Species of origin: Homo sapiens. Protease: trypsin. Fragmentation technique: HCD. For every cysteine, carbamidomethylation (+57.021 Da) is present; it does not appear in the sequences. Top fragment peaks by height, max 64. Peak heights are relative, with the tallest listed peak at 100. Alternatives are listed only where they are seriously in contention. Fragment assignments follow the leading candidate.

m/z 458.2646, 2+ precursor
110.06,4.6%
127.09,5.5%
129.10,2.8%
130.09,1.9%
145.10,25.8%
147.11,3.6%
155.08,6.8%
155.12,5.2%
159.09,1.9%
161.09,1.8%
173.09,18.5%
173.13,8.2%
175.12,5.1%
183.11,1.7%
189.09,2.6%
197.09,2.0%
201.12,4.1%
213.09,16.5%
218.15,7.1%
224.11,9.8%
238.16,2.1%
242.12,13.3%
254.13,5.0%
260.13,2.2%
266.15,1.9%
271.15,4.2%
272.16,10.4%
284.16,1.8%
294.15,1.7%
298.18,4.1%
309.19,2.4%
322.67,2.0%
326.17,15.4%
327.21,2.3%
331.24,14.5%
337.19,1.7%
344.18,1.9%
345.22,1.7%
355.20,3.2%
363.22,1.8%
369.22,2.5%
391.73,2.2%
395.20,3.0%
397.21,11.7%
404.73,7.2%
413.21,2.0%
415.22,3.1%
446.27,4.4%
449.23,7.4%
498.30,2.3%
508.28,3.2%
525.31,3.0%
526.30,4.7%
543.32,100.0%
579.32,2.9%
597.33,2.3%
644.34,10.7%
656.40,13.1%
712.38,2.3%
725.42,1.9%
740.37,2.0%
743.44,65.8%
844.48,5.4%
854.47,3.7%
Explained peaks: 147.11 -> y1, 218.15 -> y2, 331.24 -> y3, 446.27 -> y4, 543.32 -> y5, 272.16 -> y5(2+), 656.40 -> y6, 743.44 -> y7, 844.48 -> y8, 173.09 -> b2, 260.13 -> b3, 129.10 -> y1-H2O, 130.09 -> y1-NH3, 201.12 -> y2-NH3, 525.31 -> y5-H2O, 526.30 -> y5-NH3, 725.42 -> y7-H2O, 363.22 -> y7-H2O(2+), 155.08 -> b2-H2O, 242.12 -> b3-H2O, 355.20 -> b4-H2O, 145.10 -> a2, 161.09 -> int. TS-CO, 189.09 -> int. TS, 213.09 -> int. PD, 298.18 -> int. SLP, 326.17 -> int. LPD, 397.21 -> int. PDIA, 413.21 -> int. SLPD
Peptide matches: {"ATSLPDIAK": "99%"}
Chemical formula: C40H70N10O14 | Precursor error: +8.0 ppm | Source protein: Spermatogenesis-associated protein 46 (SPATA46, Q5T0L3) | Protein positions: 30-38 | Measured neutral mass: 914.515 Da | Residues the ladder does not order: none